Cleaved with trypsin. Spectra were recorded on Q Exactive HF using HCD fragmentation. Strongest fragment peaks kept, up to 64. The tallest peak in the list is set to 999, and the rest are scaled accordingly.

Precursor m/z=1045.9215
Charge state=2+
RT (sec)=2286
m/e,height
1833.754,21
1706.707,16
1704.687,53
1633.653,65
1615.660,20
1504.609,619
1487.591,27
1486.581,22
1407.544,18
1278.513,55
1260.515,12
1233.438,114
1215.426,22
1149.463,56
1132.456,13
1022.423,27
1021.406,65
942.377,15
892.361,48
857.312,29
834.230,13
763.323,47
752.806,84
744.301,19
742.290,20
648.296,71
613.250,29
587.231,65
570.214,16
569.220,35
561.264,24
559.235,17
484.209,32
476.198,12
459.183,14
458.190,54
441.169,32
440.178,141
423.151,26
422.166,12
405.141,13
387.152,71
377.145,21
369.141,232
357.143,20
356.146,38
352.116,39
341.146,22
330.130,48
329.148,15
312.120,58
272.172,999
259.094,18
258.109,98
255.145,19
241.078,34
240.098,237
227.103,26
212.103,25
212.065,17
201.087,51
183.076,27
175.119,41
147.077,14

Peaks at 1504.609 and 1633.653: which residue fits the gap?
Here the gap is 129.044, a match for glutamate (E) with its residue mass of 129.043.

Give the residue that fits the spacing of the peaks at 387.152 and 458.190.
Between the peaks lies a gap of 71.038, matching alanine (A), for which the residue mass is 71.037.

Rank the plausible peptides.
EQEAEPEEQEEDSSSDPR (prob. 99%)

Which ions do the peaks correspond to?
y1	175.119
int(EA-18)	183.076
int(EA)	201.087
int(EP)	227.103
b2-18	240.098
y2-17	255.145
b2	258.109
int(EE)	259.094
y2	272.172
int(EAE-18)	312.120
int(QEA)	329.148
int(EAE)	330.130
int(EPE)	356.146
b3-18	369.141
b3	387.152
b4-18	440.178
b4	458.190
a5	559.235
y5	561.264
b5-18	569.220
b5	587.231
int(PEEQE)	613.250
y6	648.296
int(PEEQEE)	742.290
y13-17^2	744.301
y13^2	752.806
y7	763.323
y8	892.361
b8	942.377
y9	1021.406
y10	1149.463
y11	1278.513
y12	1407.544
y13-18	1486.581
y13-17	1487.591
y13	1504.609
y14	1633.653
y15	1704.687

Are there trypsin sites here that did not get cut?
No missed cleavages.

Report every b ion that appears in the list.
b2, b3, b4, b5 and b8.

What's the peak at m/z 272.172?
That peak, m/z 272.172, is y2: the last 2 residues (PR), charge 1+.